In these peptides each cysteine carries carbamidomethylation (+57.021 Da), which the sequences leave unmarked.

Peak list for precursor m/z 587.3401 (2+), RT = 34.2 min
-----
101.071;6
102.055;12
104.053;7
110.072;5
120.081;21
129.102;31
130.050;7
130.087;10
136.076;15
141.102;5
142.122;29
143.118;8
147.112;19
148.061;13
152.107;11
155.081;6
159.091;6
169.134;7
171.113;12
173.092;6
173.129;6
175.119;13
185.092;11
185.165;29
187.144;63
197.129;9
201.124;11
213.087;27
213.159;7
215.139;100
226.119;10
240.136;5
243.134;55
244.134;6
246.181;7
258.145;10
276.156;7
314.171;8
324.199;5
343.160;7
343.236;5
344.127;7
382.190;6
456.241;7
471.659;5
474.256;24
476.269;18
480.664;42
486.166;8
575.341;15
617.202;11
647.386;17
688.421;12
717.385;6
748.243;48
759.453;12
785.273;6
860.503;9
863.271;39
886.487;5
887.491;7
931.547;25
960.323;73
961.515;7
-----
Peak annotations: y1 (147.112), y2 (276.156), y4 (476.269), y5 (575.341), y6 (688.421), y7 (759.453), y8 (860.503), y9 (931.547), b2 (243.134), b3 (314.171), y1-H2O (129.102), y1-NH3 (130.087), y2-H2O (258.145), a2 (215.139), E immonium (102.055)
Best candidate: LEATAIVSLEK
Chance of being right: 99%
Could also be: -
Formula: C52H92N12O18; Calculated mass: 1172.6653 Da; Precursor mass error: +0.3 ppm; Protein match: H-2 class II histocompatibility antigen gamma chain (HG2A, B5X6G6); Protein's organism: Salmo salar
Another precursor seems to contribute: GDLGIEIPTEK/2 at m/z 586.31, with b4 (343.160), b5 (456.241), y4 (474.256), y8 (886.487)

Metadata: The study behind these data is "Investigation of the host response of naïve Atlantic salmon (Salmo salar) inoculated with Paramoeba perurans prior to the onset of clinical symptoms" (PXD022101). The sample analysed here came from Salmo salar. Sample conditions: material: blood serum. The proteins underwent trypsin digestion. Recorded with HCD fragmentation (instrument: Q Exactive).